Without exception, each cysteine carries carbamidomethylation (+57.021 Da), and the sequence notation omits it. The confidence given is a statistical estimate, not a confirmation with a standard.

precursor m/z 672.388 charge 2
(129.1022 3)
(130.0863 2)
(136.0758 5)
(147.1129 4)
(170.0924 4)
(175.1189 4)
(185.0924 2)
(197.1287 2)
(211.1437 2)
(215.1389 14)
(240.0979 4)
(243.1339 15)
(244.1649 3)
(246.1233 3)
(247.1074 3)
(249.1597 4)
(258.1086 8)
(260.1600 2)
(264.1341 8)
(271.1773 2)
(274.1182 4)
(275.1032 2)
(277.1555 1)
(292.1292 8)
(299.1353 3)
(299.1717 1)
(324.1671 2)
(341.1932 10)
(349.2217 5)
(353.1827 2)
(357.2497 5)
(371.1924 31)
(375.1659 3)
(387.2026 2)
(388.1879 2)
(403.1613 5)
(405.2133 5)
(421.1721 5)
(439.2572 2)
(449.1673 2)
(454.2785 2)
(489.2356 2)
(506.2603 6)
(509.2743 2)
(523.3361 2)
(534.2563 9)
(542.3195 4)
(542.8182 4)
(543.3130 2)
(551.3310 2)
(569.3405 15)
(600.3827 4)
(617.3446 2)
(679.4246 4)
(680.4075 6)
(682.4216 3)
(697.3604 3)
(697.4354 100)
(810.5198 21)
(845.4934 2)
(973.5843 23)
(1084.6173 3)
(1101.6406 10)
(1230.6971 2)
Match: LEQYIPSRPLK [very strong]
PTMs: none; Molecular formula: C62H102N16O17; Theoretical neutral mass: 1342.7609 Da; Matched intensity: 82%; Protein match: Choline/ethanolamine kinase (CHKB, Q9Y259); Location: 144-154; Organism: Homo sapiens
Interpreted peaks: 697.44 -> y6, 371.19 -> b3, 973.58 -> y8, 810.52 -> y7, 243.13 -> b2, 215.14 -> a2, 341.19 -> int(PSR), 1101.64 -> y9, 534.26 -> b4, 258.11 -> int(EQ), 292.13 -> int(QY), 264.13 -> int(QY-CO), 506.26 -> a4, 680.41 -> y6-NH3, 405.21 -> int(QYI), 357.25 -> y3, 136.08 -> imm Y, 421.17 -> int(EQY), 349.22 -> y6++, 403.16 -> int(EQY-H2O), 147.11 -> y1, 542.82 -> y9-H2O++ iso1, 249.16 -> int(YI-CO), 600.38 -> y5, 240.10 -> int(EQ-H2O), 542.32 -> y9-H2O++, 679.42 -> y6-H2O, 1084.62 -> y9-NH3, 129.10 -> y1-H2O, 551.33 -> int(PSRPL), 454.28 -> int(IPSR), 185.09 -> int(PS), 353.18 -> b3-H2O, 130.09 -> y1-NH3, 211.14 -> int(IP), 277.16 -> int(YI)

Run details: Species of origin: Homo sapiens. Experimental condition: clinical group: histologically normal; time: adult; material: monocytes; extract: basic reversed-phase peptide fractionation; method: basic reversed-phase fractionation, LTQ Orbitrap Elite; fraction: 26. Proteolysis was carried out with trypsin. Note that fragmentation was by HCD.